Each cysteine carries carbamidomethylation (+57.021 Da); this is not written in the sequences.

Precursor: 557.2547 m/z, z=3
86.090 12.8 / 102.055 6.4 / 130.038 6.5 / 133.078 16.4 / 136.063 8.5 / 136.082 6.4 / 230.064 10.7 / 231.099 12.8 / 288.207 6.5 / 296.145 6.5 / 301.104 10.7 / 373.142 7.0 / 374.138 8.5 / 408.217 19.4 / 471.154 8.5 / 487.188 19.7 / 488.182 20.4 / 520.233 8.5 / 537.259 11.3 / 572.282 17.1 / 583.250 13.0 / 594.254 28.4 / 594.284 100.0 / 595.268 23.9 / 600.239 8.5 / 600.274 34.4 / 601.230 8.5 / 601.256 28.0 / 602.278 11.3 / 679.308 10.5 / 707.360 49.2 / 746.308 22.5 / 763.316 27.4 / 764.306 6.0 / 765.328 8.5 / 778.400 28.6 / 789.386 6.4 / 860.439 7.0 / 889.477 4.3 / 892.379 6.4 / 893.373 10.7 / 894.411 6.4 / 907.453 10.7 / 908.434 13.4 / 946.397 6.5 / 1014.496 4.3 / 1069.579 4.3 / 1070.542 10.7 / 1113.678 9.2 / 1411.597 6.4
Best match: (pyro)-QFNNLYEALGENFK
Probability correct: 99%
Modifications: cyclisation to pyroglutamate on the N-terminus | Monoisotopic mass: 1668.7784 Da | Precursor error: -21.6 ppm | Explained intensity: 46% | Backbone bonds with an ion: 9 of 13 | Neutral mass: 1668.742 Da | Order taken from the database: Q1-N3, N12-K14
Explained peaks:
- 594.284: y5
- 707.360: y6
- 600.274: b5
- 778.400: y7
- 746.308: b6-NH3
- 487.188: b4
- 408.217: y3
- 583.250: b5-NH3
- 537.259: y4
- 907.453: y8
- 520.233: y4-NH3
- 373.142: b3
- 946.397: b8-NH3
- 102.055: imm(E)
- 892.379: b7

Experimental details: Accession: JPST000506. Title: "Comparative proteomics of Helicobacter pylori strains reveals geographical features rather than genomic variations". Sample details: organism: Helicobacter pylori. The protein sample was treated with trypsin for digestion.